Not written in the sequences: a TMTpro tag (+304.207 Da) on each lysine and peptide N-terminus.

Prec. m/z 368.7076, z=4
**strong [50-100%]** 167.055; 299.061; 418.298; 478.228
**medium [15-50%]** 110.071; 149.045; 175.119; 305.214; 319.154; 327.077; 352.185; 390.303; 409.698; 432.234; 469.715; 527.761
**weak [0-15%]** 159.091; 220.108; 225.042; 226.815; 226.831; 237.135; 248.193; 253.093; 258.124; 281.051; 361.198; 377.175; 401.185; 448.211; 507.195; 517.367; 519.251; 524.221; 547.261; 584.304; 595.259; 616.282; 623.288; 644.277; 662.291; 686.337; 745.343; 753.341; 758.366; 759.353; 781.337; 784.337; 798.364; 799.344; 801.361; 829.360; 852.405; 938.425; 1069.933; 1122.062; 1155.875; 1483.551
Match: LVHDRDAWR
Probability correct: 99%
Mods: only the fixed ones
Molecular formula: C59[13C]7H103N19[15N]2O17
Calculated monoisotopic mass: 1470.8016 Da
Matched intensity: 65%
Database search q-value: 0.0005
Neutral mass: 1470.801 Da
Order not fixed by the main ion series: none
Annotation: y(1) (175.119); y(2) (361.198); y(3) (432.234); y(4) (547.261); y(5)^2 (352.185); y(6)^2 (409.698); y(7)^2 (478.228); y(7)^3 (319.154); y(8)^2 (527.761); b(1) (418.298); b(2) (517.367); y(5)-NH3 (686.337); y(6)-NH3 (801.361); y(6)-NH3^2 (401.185); y(7)-NH3 (938.425); y(7)-NH3^2 (469.715); y(8)-NH3^2 (519.251); a(1) (390.303); internal VH (237.135); internal HD (253.093); internal AW (258.124); internal HDRD (524.221); imm. H (110.071); imm. W (159.091); cleaved tag (305.214)

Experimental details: Digestion of the proteins employed trypsin. Acquired on Orbitrap Fusion Lumos.